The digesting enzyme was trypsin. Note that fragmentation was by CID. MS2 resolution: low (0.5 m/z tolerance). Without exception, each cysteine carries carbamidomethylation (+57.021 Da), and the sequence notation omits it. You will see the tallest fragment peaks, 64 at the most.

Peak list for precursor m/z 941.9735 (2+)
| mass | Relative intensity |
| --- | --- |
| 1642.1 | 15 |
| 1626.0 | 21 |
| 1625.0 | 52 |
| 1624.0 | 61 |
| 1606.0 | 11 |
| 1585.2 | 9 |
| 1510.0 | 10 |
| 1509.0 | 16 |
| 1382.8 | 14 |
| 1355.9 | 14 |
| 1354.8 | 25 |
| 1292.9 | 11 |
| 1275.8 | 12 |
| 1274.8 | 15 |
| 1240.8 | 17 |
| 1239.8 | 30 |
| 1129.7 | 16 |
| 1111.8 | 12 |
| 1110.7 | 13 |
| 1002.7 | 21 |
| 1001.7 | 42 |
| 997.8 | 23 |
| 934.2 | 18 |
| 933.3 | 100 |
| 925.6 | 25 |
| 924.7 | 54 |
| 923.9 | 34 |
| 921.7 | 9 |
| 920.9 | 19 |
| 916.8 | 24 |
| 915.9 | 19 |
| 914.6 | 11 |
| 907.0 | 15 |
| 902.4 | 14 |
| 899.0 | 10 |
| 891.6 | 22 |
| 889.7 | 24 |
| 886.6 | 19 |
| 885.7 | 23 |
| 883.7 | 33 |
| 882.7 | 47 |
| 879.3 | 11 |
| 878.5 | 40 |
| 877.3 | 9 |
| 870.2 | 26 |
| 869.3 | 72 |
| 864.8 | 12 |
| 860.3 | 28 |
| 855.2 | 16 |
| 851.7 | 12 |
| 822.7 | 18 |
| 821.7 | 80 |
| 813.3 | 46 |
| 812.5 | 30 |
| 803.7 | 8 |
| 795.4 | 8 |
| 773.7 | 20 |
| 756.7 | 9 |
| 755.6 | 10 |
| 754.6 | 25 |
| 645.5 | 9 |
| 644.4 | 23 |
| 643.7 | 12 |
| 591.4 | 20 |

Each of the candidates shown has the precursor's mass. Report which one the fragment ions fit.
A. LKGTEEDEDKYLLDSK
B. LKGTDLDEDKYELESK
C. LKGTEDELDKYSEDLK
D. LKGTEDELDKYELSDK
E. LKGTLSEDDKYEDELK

C. Matching b and y ions: 9 for A, 5 for B, 21 for C, 18 for D and 8 for E.

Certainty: 99%
Peaks accounted for: y5 at 591.4; y6 at 754.6; y7 at 882.7; y9 at 1110.7; y10 at 1239.8; y11 at 1354.8; y14 at 1642.1; y14 2+ at 821.7; y15 2+ at 885.7; b6 at 644.4; b7 at 773.7; b9 at 1001.7; b10 at 1129.7; b11 at 1292.9; b13 at 1509.0; b14 at 1624.0; b15 2+ at 869.3; b11-H2O at 1274.8; b14-H2O at 1606.0; b14 2+ or y14-H2O 2+ at 812.5; precursor-H2O 2+ at 933.3; b6 13C at 645.5; y7 13C at 883.7; b9 13C at 1002.7; y10 13C at 1240.8; y11 13C at 1355.9; b13 13C at 1510.0; b14 13C at 1625.0